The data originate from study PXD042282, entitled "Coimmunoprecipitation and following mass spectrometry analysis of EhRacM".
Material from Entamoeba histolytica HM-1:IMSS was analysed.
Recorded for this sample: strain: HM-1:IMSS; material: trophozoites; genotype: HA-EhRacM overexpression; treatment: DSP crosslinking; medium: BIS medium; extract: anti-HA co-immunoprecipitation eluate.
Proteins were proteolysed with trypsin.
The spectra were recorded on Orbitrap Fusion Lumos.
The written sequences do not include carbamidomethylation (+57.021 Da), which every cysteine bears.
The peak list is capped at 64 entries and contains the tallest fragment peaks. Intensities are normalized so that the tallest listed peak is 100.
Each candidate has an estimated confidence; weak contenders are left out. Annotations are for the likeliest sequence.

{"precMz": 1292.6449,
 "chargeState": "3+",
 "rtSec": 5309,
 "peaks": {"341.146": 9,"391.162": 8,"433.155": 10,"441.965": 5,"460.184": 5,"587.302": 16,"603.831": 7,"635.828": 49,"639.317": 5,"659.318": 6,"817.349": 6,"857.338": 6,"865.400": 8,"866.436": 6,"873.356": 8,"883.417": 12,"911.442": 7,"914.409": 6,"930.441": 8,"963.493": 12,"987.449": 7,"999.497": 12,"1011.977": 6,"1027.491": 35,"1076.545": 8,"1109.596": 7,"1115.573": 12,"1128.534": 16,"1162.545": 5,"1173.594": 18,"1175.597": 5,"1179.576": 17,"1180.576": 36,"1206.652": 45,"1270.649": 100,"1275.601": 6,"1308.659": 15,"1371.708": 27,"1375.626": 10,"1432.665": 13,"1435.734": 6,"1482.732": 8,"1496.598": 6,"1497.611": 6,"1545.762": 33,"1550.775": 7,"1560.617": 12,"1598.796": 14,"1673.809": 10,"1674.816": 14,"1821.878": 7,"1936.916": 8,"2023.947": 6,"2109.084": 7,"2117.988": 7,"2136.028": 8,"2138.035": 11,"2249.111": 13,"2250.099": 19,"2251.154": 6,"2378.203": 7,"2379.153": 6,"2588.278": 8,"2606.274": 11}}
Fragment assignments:
y10	1076.545
y11	1173.594
y11^2	587.302
y12	1270.649
y12^2	635.828
y13	1371.708
b4	433.155
b6	659.318
b8	883.417
b13	1432.665
b14	1545.762
b15	1673.809
b18^2	1011.977
b19	2136.028
b20	2249.111
b23	2606.274
y11-CH4SO	1109.596
y12-CH4SO	1206.652
y12-CH4SO^2	603.831
y14-NH3	1482.732
b8-H2O	865.400
b21-NH3^2	1180.576
b23-H2O	2588.278
internal QFD	391.162
internal PPPFEA	639.317
b15 M+1	1674.816
b20 M+1	2250.099
Best hit: STDELLSHPFFTGIQFDSLLQQTPPPFEAGM(+15.99)AIPK [highly likely]
Modified residues: oxidation on M31 | Chemical formula: C178H267N41O54S | Mass error: +0.0 ppm | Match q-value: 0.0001 | Measured neutral mass: 3874.913 Da | Order not fixed by the main ion series: S1-E4, S7-H8, P9-G13, F16-S18, P26-K35